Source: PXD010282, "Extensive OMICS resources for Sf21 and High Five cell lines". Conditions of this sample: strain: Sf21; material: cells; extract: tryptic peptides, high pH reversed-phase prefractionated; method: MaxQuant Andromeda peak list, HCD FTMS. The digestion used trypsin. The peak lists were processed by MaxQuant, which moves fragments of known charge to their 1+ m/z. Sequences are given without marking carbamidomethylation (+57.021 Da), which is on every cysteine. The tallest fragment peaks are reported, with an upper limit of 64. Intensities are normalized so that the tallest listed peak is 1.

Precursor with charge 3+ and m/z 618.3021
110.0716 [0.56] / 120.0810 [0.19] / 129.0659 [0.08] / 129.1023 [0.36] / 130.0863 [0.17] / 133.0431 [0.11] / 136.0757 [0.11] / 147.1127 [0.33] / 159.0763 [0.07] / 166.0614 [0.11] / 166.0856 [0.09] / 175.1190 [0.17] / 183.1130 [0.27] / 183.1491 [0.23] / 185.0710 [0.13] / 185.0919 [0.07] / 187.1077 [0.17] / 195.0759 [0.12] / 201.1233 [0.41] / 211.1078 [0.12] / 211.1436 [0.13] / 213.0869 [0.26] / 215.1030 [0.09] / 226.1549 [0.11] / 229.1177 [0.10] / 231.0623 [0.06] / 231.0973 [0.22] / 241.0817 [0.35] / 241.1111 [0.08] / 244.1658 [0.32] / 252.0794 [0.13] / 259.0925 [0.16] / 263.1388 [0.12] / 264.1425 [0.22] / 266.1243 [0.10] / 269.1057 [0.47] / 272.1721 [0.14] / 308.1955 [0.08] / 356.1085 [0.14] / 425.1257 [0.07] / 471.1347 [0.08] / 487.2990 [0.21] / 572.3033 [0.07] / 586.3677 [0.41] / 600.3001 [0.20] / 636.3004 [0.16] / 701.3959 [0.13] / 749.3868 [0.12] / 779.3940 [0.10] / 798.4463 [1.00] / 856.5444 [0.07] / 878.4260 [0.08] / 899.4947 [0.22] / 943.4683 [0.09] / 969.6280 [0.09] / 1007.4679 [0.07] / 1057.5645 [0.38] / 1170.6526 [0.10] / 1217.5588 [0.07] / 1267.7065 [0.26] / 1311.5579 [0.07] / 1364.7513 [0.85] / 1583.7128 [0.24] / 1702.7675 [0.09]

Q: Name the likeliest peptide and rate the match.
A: EEDDPPLSATPDVSKPR
Confidence: 0.99
Also possible: none

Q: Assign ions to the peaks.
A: 175.1190: y1; 231.0973: a2; 241.0817: b2-H2O; 259.0925: b2; 272.1721: y2; 308.1955: int(PPL); 356.1085: b3-H2O; 471.1347: b4-H2O; 487.2990: y4; 586.3677: y5; 701.3959: y6; 798.4463: y7; 899.4947: y8; 1057.5645: y10; 1170.6526: y11; 1267.7065: y12; 1364.7513: y13

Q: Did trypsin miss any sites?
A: Zero.

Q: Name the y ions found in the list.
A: y1, y2, y4, y5, y6, y7, y8, y10, y11, y12 and y13.

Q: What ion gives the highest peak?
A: You are looking at y7 at m/z 798.4463, which corresponds to the last 7 residues (PDVSKPR), charge 1+.